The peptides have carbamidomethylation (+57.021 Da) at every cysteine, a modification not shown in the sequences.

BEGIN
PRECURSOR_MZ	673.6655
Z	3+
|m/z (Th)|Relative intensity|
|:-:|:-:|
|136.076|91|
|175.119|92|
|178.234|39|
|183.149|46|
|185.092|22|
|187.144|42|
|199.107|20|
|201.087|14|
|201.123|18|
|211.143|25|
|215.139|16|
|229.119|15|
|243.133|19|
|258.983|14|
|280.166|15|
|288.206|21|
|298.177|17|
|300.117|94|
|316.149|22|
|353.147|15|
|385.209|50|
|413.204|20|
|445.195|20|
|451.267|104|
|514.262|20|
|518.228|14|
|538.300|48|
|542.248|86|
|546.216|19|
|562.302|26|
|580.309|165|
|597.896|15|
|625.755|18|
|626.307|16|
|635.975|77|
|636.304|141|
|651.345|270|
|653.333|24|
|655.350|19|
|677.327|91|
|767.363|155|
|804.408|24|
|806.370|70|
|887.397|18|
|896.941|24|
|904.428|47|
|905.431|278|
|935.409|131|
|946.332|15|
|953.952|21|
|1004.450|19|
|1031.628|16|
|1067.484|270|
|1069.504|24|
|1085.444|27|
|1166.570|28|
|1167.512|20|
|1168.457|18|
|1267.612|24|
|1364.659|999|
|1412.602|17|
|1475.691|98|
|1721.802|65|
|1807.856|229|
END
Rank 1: LPSDLEPTVYHNDLYSR (0.99)
Matched intensity: 59%
Bonds covered: 13 of 16
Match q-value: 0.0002
Protein match: Uncharacterized protein LOC113508696 (LOC113508696, A0A7E5X4Z5)
Precursor neutral mass: 2017.975 Da
Order taken from the database: L5-E6, L14-S16
Ion assignments:
ion	m/z
Imm-Y	136.076
y1	175.119
a2	183.149
int. PS	185.092
int. PT	199.107
int. TV	201.123
b2	211.143
int. LE-CO	215.139
int. DL	229.119
int. LE	243.133
b3-H2O	280.166
b3	298.177
int. PSD	300.117
int. SDL	316.149
a4	385.209
b4	413.204
int. SDLE	445.195
y4	538.300
int. PSDLE	542.248
y16+++	635.975
y5-NH3	636.304
y5	653.333
y6	767.363
y7-NH3	887.397
y7	904.428
y8	1067.484
y9	1166.570
y10	1267.612
y11	1364.659
y12-H2O	1475.691
y14	1721.802

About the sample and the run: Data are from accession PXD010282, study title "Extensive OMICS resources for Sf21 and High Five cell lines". Species listed for the study: Spodoptera frugiperda and Trichoplusia ni. Recorded for this sample: strain: High Five; material: cells; extract: tryptic peptides, high pH reversed-phase prefractionated; method: MaxQuant Andromeda peak list, HCD FTMS. Proteins were subjected to digestion with trypsin. Multiply charged fragments may be listed at their singly charged m/z, since the data were charge-deconvoluted.